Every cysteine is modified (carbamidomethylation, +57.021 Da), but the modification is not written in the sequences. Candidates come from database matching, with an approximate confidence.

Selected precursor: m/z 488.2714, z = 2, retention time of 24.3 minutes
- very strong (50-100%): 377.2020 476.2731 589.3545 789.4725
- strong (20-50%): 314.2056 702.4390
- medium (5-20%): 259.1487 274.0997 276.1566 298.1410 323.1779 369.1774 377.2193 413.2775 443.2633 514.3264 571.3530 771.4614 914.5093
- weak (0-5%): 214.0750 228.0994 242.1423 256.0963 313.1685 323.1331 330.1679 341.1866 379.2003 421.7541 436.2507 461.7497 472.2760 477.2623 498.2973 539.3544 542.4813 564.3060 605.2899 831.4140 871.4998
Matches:
1. DASILVTEK, probability 99%
Mods: none | Chemical formula: C42H74N10O16 | Intensity explained: 78% | Bond coverage: 6 of 8 | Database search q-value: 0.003 | Taxon: Brucella abortus | Observed mass: 974.528 Da | Stretches of unproven order: D1-A2, E8-K9
Fragment assignments: 276.16 = y2 +EK, 377.20 = y3 +T, 476.27 = y4 +V, 589.35 = y5 +L, 702.44 = y6 +I, 789.47 = y7 +S, 274.10 = b3 +DAS, 771.46 = y7-18, 421.75 = y8-18^2, 256.10 = b3-18, 369.18 = b4-18, 314.21 = internal SIL, 330.17 = internal VTE, 413.28 = internal SILV

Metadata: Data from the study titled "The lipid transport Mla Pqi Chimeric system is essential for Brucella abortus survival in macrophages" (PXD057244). Sample from Brucella abortus. Recorded for this sample: material: cell lysate; extract: Strep-tag affinity pull-down of MpcA (MagStrep XT beads). The peptides come from proteins digested with trypsin. Acquisition was done on timsTOF Pro.